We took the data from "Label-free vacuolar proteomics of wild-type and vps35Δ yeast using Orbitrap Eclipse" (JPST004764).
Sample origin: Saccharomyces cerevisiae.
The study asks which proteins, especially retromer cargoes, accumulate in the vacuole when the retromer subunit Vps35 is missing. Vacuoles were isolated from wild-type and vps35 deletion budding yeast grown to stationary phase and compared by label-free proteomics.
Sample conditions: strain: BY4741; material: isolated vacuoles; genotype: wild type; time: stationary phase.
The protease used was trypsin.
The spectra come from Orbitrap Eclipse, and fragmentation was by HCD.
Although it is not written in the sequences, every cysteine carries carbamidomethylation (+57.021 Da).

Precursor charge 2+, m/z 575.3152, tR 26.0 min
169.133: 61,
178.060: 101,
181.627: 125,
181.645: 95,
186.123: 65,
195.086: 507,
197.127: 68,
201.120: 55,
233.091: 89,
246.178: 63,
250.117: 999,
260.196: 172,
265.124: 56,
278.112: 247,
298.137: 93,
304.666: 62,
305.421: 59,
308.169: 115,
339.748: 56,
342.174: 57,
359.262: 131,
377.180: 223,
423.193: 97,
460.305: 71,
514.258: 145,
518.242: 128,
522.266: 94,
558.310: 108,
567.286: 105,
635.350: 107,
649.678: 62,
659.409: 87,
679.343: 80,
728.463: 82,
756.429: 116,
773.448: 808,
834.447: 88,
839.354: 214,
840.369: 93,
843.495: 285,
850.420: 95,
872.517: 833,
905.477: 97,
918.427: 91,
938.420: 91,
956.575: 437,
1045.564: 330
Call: NYVNSNVVLK
Probability: 99%
Also possible: none
Formula: C51H84N14O16
Theoretical neutral mass: 1148.6190 Da
Explained intensity: 44%
Bonds covered: 5 of 9
Species: Saccharomyces cerevisiae
Neutral mass: 1148.616 Da
Stretches of unproven order: N1-Y2, S5-V7, L9-K10
Explained peaks:
a2: 250.117
y8: 872.517
y7: 773.448
b2: 278.112
b3: 377.180
y2: 260.196
y3: 359.262
y7-NH3: 756.429
y6: 659.409